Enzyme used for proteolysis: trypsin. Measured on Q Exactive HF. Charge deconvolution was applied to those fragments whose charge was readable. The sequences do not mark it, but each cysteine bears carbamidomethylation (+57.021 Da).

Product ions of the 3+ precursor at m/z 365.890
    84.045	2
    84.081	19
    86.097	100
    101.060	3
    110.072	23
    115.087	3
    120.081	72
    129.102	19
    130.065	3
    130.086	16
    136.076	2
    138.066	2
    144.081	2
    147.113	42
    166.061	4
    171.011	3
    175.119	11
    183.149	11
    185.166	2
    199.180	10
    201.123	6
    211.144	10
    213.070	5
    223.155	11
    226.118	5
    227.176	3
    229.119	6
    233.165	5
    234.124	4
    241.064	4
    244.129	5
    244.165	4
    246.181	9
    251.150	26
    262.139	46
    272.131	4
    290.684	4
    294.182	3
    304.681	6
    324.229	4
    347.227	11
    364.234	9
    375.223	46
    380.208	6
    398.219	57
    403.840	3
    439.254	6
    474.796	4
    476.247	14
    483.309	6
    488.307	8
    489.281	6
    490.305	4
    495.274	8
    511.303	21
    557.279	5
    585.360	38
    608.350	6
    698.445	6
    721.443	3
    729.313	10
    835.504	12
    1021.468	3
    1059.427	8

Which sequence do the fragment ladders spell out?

The precursor ion (m/z 365.890, charge 3+) has a neutral mass of 1094.648 Da.

y-ion ladder, read starting at the C-terminus, from H2O plus a proton (19.018):
y1 147.113: +128.095 = K
y2 262.139: +115.026 = D
y3 375.223: +113.084 = L/I
y4 488.307: +113.084 = L/I
y5 585.360: +97.053 = P
y6 698.445: +113.085 = L/I
y7 835.504: +137.059 = H
Intact peptide (MH+) less the final y ion: 260.15 = a mass that would fit F + L/I

With a proton (1.007) as the starting point, the b ladder from the N-terminus reads:
b ion 398.219: +397.212 = a stretch of undetermined residues
b ion 511.303: +113.084 = L/I
b ion 608.350: +97.047 = P
b ion 721.443: +113.093 = L/I
Final b -> MH+ less water: 356.20 = a stretch of undetermined residues

From these steps alone: [260.15]HLPLLDK. Any L could be I.

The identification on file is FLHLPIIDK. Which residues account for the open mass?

FL weighs 260.152, for the gap of 260.15.
The peptide's calculated mass is 1094.649 Da.

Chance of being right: 0.99
Peaks accounted for:
84.081 imm K-NH3
86.097 imm L/I
110.072 imm H
120.081 imm F
129.102 y1-H2O
130.086 y1-NH3
147.113 y1
183.149 int(LP-CO)
199.180 int(II-CO)
201.123 int(ID-CO)
211.144 int(LP)
223.155 int(LH-CO)
227.176 int(II)
229.119 int(ID)
233.165 a2
244.129 y2-H2O
251.150 int(LH)
262.139 y2
304.681 b5(2+)
324.229 int(LPI)
364.234 int(LHL)
375.223 y3
380.208 b3-H2O
398.219 b3
439.254 int(PIID)
474.796 y8(2+)
483.309 a4
488.307 y4
511.303 b4
585.360 y5
608.350 b5
698.445 y6
721.443 b6
835.504 y7